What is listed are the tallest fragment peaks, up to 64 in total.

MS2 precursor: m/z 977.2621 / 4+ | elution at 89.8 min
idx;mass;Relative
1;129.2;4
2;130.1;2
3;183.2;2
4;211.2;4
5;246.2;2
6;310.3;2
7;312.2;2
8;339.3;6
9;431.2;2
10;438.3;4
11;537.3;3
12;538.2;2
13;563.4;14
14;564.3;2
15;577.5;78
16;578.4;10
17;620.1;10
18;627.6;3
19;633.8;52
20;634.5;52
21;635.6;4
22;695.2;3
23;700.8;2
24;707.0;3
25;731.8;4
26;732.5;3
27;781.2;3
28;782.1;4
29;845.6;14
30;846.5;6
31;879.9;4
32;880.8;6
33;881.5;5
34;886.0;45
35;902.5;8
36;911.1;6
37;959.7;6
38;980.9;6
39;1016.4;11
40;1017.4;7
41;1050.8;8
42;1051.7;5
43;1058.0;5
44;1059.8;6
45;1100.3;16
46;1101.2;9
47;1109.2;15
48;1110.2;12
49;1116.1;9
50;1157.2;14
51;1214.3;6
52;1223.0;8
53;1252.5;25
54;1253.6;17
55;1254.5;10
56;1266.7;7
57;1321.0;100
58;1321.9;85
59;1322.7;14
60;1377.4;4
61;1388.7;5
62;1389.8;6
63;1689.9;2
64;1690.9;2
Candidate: RYQDAPGVEHIPVVQIDLSVPLKVPGMPMSDQYVK
Confidence: 99%
Formula: C176H281N45O51S2
Monoisotopic mass: 3905.0220 Da
Mass error: -0.7 ppm
Matched intensity: 50%
Bond coverage: 10 of 34
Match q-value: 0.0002
Taxon: Mus musculus
What each peak is: 246.2 y2, 537.3 y4, 563.4 b4, 564.3 b4 isotope, 577.5 b10^2, 620.1 y17-H2O^3, 633.8 b11^2, 845.6 b15^2 or y15^2, 959.7 b17^2, 1016.4 b9, 1017.4 b9 isotope, 1059.8 b19^2, 1100.3 b20-H2O^2 or y20-H2O^2, 1109.2 y20^2 or b20^2, 1223.0 y22^2, 1252.5 y11, 1253.6 y11 isotope, 1266.7 b11, 1321.0 y24^2, 1377.4 y25^2

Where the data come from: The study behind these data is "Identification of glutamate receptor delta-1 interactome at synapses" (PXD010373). Biological source: Mus musculus. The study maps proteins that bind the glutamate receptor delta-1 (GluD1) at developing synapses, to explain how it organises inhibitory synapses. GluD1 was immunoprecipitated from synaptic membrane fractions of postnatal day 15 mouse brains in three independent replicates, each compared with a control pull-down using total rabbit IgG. The sample: strain: Swiss; material: brain synaptic membrane fraction; time: postnatal day 15; extract: immunoprecipitation, on-bead tryptic digest. Protease: trypsin. Acquisition: HCD on Orbitrap Fusion Lumos. Fragment m/z values are accurate only to about 0.5.